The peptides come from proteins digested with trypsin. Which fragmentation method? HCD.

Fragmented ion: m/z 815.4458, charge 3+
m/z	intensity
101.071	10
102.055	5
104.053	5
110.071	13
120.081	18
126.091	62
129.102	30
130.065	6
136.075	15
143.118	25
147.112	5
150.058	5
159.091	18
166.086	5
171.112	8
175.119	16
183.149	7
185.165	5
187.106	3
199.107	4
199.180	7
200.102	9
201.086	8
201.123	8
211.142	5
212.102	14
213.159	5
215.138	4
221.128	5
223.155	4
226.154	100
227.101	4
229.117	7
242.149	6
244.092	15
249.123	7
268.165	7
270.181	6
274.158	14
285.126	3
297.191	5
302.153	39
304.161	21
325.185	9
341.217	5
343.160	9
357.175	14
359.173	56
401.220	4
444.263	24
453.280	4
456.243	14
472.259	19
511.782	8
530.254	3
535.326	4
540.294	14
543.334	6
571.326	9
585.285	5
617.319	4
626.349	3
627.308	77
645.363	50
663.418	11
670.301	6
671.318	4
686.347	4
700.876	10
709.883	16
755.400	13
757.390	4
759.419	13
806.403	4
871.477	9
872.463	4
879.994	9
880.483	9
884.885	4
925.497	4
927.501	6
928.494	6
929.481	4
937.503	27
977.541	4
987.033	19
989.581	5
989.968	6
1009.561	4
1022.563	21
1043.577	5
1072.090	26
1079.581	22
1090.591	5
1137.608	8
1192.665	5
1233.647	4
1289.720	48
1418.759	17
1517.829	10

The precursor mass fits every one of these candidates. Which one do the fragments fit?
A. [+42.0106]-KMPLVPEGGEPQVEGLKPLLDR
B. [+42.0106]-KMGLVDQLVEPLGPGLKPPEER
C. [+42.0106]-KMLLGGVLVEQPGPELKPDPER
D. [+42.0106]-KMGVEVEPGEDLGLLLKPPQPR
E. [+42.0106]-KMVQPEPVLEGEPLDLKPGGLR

B

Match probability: 0.85
Next best: K[+42.0106]MGLVDQLVEPLGPGLKPPEER (prob. 0.15)
Peak assignments (best match): 101.07 = immonium Q, 102.06 = immonium E, 104.05 = immonium M, 143.12 = a1, 171.11 = b1, 175.12 = y1, 183.15 = internal PL-CO, 185.17 = internal LV-CO, 199.11 = internal EP-CO, 201.12 = internal VE-CO, 211.14 = internal PL, 212.10 = internal GPG, 213.16 = internal LV, 226.15 = internal KP, 227.10 = internal EP, 229.12 = internal VE, 242.15 = internal QL, 244.09 = internal DQ, 268.17 = internal PLG, 270.18 = internal GLV, 274.16 = a2, 285.13 = b2-NH3, 302.15 = b2, 304.16 = y2, 325.19 = internal LGPG, 341.22 = internal QLV, 343.16 = internal VDQ, 357.18 = internal DQL, 359.17 = b3, 401.22 = internal MGLV, 444.26 = a4, 456.24 = internal LVDQ, 472.26 = b4, 511.78 = y9²⁺, 530.25 = y4, 535.33 = internal PLGPGL, 540.29 = y10²⁺, 543.33 = a5, 571.33 = b5, 627.31 = y5, 645.36 = y12²⁺, 686.35 = b6, 700.88 = y13-H2O²⁺, 709.88 = y13²⁺, 755.40 = y6, 759.42 = y14²⁺, 871.48 = y16-NH3²⁺, 879.99 = y16²⁺, 927.50 = b8, 928.49 = y17-H2O²⁺, 937.50 = y17²⁺, 987.03 = y18²⁺, 1022.56 = y9, 1043.58 = y19²⁺, 1072.09 = y20²⁺, 1079.58 = y10, 1137.61 = y21²⁺, 1192.67 = y11, 1289.72 = y12, 1418.76 = y13, 1517.83 = y14